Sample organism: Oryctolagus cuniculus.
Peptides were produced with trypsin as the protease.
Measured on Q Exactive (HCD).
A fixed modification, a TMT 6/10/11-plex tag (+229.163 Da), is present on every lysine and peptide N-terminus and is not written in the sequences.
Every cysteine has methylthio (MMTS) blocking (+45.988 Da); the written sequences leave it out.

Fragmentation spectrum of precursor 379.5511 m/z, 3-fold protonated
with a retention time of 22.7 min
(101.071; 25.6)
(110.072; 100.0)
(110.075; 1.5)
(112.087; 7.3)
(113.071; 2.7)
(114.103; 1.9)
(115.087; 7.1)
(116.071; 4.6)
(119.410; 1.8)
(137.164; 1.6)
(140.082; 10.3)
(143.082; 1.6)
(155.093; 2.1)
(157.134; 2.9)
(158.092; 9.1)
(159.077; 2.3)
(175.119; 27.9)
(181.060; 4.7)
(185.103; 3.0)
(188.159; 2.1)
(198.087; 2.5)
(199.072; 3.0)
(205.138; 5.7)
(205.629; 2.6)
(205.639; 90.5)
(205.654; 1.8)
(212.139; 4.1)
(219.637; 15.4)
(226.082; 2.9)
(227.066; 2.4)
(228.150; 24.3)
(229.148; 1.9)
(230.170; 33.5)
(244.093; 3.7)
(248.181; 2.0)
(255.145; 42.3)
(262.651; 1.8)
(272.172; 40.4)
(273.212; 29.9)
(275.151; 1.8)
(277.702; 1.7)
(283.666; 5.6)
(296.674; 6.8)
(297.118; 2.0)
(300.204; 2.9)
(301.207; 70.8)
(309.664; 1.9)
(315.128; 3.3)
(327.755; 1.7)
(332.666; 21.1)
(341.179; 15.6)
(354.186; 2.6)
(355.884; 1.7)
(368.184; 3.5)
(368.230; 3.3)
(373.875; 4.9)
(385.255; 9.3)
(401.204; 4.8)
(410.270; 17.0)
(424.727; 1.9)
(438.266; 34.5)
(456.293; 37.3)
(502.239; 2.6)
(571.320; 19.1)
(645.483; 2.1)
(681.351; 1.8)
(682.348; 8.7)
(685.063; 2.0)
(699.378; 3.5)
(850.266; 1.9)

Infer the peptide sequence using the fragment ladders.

Precursor neutral mass is 1135.631 Da (m/z 379.5511, charge state 3+).

From a start of water plus a proton (19.018), the y ions read from the C-terminal end:
y1 175.119: +156.101 = R
y2 272.172: +97.053 = P
y3 385.255: +113.083 = L/I
y4 456.293: +71.038 = A
y5 571.320: +115.027 = D
y6 699.378: +128.058 = Q
Taking the last y ion from MH+ leaves 437.26 = tentatively A + H, after taking off the terminal +229.16, order unknown

The b series goes from the N-terminus, and its starting value is a proton (1.007):
b1 301.207: +300.200 = A with the terminal +229.16
b2 438.266: +137.059 = H
b4 681.351: +243.085 = tentatively D + Q, or E + N, or G + W, order unknown

Matched peptide: AHQDALPR. Calculated mass: 1135.630 Da. Telling L from I takes more than these masses.

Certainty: confident
Fragment assignments: 175.119 -> y1; 272.172 -> y2; 385.255 -> y3; 456.293 -> y4; 571.320 -> y5; 699.378 -> y6; 301.207 -> b1; 438.266 -> b2; 219.637 -> b2^2; 283.666 -> b3^2; 681.351 -> b4; 341.179 -> b4^2; 158.092 -> y1-17; 255.145 -> y2-17; 368.230 -> y3-17; 682.348 -> y6-17; 275.151 -> b3-17^2; 332.666 -> b4-17^2; 368.184 -> b5-17^2; 424.727 -> b6-17^2; 273.212 -> a1; 410.270 -> a2; 373.875 -> p-17^3; 244.093 -> int. QD; 315.128 -> int. QDA; 101.071 -> Q immonium; 110.072 -> H immonium; 112.087 -> R-17 immonium; 230.170 -> intact tag